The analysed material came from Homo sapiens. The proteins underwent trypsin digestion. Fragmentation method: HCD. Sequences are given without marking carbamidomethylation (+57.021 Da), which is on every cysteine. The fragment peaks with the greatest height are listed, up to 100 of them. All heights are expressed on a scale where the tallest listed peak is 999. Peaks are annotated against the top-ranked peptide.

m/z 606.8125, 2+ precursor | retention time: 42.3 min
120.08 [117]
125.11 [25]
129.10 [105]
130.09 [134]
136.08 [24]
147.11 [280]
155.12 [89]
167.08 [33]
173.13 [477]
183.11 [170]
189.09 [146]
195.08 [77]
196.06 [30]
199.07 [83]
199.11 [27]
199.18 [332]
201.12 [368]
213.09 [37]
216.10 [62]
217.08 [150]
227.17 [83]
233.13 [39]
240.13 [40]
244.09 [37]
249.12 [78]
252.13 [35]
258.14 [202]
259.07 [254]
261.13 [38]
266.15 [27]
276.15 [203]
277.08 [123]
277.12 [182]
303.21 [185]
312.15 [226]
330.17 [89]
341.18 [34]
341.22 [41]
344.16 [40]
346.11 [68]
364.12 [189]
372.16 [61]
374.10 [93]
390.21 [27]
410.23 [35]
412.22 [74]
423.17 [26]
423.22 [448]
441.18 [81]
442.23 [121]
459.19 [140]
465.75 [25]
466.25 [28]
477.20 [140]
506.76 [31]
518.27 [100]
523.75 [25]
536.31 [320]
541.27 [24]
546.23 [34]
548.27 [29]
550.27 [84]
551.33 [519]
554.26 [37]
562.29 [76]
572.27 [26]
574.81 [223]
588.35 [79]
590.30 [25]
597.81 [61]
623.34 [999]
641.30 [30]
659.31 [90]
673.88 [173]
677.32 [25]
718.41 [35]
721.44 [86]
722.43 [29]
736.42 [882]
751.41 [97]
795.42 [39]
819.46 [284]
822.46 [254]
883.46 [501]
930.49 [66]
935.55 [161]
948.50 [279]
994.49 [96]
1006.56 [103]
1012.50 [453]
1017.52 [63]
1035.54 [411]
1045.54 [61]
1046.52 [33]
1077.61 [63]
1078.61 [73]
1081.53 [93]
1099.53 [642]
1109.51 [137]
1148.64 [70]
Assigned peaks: 147.11 y1, 276.15 y2, 423.22 y3, 536.31 y4, 623.34 y5, 736.42 y6, 883.46 y7, 442.23 y7^2+, 1012.50 y8, 506.76 y8^2+, 1099.53 y9, 550.27 y9^2+, 201.12 b2, 330.17 b3, 477.20 b4, 677.32 b6, 129.10 y1-18, 130.09 y1-17, 258.14 y2-18, 718.41 y6-18, 819.46 y7-64, 410.23 y7-64^2+, 948.50 y8-64, 994.49 y8-18, 1035.54 y9-64, 1081.53 y9-18, 518.27 y9-64^2+, 541.27 y9-18^2+, 183.11 b2-18, 312.15 b3-18, 459.19 b4-18, 572.27 b5-18, 659.31 b6-18, 173.13 a2, 574.81 prec-64^2+, 597.81 prec-18^2+, 189.09 internal-SE-28, 199.07 internal-SE-18, 217.08 internal-SE, 233.13 internal-M[+15.9949]L-28, 249.12 internal-FE-28, 259.07 internal-EM[+15.9949]-18, 261.13 internal-M[+15.9949]L, 277.08 internal-EM[+15.9949], 277.12 internal-FE, 346.11 internal-SEM[+15.9949]-18, 364.12 internal-SEM[+15.9949], 120.08 imm. F
Hits:
- LSEM[+15.9949]LSLFEK [very high, 99%]
Modifications: oxidation on M4; Formula: C54H89N11O18S; Precursor mass error: -0.3 ppm; Explained intensity: 72%; Organism: Homo sapiens; Observed mass: 1211.610 Da; Order not shown by the fragments: none